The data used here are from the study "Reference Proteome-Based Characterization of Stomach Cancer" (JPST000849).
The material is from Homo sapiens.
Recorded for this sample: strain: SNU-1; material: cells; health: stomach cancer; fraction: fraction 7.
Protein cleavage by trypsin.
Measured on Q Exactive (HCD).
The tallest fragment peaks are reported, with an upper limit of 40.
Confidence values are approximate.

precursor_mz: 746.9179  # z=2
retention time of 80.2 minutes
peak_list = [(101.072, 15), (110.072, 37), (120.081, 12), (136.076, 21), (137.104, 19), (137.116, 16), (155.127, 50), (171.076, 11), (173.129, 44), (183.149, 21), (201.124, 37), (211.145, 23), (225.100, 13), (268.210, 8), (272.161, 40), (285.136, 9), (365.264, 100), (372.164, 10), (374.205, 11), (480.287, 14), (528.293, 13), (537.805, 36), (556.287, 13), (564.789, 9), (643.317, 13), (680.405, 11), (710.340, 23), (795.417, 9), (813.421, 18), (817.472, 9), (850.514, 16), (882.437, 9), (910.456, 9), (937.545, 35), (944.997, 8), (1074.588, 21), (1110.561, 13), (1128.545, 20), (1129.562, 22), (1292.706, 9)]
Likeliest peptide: SIAFHSAVSLDPIK(+8)
Match probability: 99%
PTMs: a heavy SILAC label on K14
Explained intensity: 80%
Bond coverage: 10 of 13
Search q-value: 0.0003
Source protein: Serine-threonine kinase receptor-associated protein (STRAP, Q9Y3F4)
Residues: 205-218
Protein's organism: Homo sapiens
Neutral mass: 1491.821 Da
Fragment matches:
* 110.072 = immonium H
* 120.081 = immonium F
* 137.116 = y1-H2O
* 155.127 = y1
* 173.129 = a2
* 183.149 = internal PI-CO
* 201.124 = b2
* 211.145 = internal PI
* 225.100 = internal HS
* 268.210 = y2
* 272.161 = b3
* 285.136 = internal FH
* 365.264 = y3
* 372.164 = internal FHS
* 480.287 = y4
* 528.293 = a5
* 537.805 = y10++
* 556.287 = b5
* 564.789 = b11++
* 643.317 = b6
* 680.405 = y6
* 795.417 = b8-H2O
* 813.421 = b8
* 850.514 = y8
* 882.437 = b9-H2O
* 937.545 = y9
* 1074.588 = y10
* 1110.561 = b11-H2O
* 1292.706 = y12